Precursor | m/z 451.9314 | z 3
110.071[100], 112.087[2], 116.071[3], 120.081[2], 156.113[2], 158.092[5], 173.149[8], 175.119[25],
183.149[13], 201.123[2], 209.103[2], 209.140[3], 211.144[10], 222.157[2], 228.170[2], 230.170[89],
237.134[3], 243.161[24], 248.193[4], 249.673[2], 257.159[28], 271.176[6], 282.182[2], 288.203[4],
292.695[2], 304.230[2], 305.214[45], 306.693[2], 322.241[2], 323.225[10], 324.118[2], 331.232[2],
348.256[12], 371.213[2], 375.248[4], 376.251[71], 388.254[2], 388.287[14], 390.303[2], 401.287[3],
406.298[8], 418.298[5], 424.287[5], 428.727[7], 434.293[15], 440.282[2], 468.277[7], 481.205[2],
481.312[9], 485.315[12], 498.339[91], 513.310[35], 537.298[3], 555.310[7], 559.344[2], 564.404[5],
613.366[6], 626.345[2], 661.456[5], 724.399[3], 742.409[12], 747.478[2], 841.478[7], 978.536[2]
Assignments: 175.119 [y1 +R] | 288.203 [y2 +L] | 401.287 [y3 +L] | 498.339 [y4 +P] | 249.673 [y4 2+] | 613.366 [y5 +D] | 742.409 [y6 +E] | 841.478 [y7 +V] | 978.536 [y8 +H] | 376.251 [b1 +(+304.21)-A] | 513.310 [b2 +H] | 257.159 [b2 2+] | 306.693 [b3 2+ +V] | 371.213 [b4 2+ +E] | 428.727 [b5 2+ +D] | 158.092 [y1-NH3] | 271.176 [y2-NH3] | 481.312 [y4-NH3] | 724.399 [y6-H2O] | 348.256 [a1] | 485.315 [a2] | 183.149 [int. PL-CO] | 209.140 [int. HV-CO] | 211.144 [int. PL] | 237.134 [int. HV] | 481.205 [int. HVED] | 110.071 [immonium H] | 112.087 [immonium R-NH3] | 305.214 [intact tag]
Assignment: (+304.21)-AHVEDPLLR [secure, 99%]
Elemental formula: C54[13C]7H101N15[15N]2O17; Share of listed intensity explained: 68%; Backbone bonds with an ion: 8 of 8; Protein match: A-kinase anchor protein 6 (AKAP6, Q13023); Position in protein: 1492-1500; Organism: Homo sapiens; Neutral mass: 1352.772 Da

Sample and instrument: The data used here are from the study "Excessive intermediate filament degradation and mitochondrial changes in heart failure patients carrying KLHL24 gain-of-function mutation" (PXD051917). The sample comes from Homo sapiens. Cleavage enzyme: trypsin. Setup: Orbitrap Exploris 480, HCD.